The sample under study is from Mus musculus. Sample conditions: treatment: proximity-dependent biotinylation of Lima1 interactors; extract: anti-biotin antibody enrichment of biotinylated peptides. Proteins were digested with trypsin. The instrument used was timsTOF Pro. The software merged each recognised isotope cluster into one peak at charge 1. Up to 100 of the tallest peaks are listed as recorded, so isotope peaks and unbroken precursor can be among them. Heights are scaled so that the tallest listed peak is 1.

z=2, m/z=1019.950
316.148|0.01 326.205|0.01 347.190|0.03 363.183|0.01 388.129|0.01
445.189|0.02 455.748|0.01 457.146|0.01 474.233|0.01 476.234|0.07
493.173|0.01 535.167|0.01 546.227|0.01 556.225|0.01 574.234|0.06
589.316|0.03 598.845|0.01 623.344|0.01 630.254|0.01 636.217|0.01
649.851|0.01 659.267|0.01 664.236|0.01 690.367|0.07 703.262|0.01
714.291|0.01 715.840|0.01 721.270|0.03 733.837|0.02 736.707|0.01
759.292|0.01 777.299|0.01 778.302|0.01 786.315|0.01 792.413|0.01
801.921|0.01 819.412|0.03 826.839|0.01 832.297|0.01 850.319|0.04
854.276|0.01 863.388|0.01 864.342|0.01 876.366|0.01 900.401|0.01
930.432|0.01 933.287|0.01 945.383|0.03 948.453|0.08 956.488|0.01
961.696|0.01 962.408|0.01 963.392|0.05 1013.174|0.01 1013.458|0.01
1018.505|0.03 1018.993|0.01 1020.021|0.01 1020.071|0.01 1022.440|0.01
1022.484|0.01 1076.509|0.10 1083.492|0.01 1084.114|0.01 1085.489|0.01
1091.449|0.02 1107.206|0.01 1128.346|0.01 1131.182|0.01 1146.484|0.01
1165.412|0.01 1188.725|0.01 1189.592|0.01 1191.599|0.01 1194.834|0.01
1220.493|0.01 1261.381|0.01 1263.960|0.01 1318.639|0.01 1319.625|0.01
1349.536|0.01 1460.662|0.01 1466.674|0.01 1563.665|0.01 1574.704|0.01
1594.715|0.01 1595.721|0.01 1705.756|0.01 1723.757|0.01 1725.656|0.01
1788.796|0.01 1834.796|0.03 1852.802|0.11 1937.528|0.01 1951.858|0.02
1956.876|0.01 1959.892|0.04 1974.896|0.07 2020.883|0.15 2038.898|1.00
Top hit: SVEEEM(ox)ELQEETLEAEK
P(correct): 99%
Elemental formula: C83H135N19O38S
Calculated monoisotopic mass: 2037.8936 Da
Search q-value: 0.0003
From protein: Cationic amino acid transporter 3 (Slc7a3, P70423)
Organism: Mus musculus
Order not fixed by the main ion series: A15-K17
Assigned peaks: 316.148 b3+, 347.190 y3+, 445.189 b4+, 476.234 y4+, 535.167 internal-EEEM(ox), 556.225 b5-H2O+, 574.234 b5+, 589.316 y5+, 690.367 y6+, 703.262 b6-H2O+, 721.270 b6+, 786.315 b7-CH4SO+, 819.412 y7+, 832.297 b7-H2O+, 850.319 b7+, 930.432 y8-H2O+, 945.383 b8-H2O+, 948.453 y8+, 963.392 b8+, 1076.509 y9+, 1091.449 b9+, 1189.592 y10+, 1220.493 b10+, 1318.639 y11+, 1349.536 b11+, 1563.665 b13+, 1594.715 y13+, 1595.721 y13+ 13C, 1705.756 y14-H2O+, 1723.757 y14+, 1788.796 y15-CH4SO+, 1834.796 y15-H2O+, 1852.802 y15+, 1951.858 y16+, 2038.898 precursor+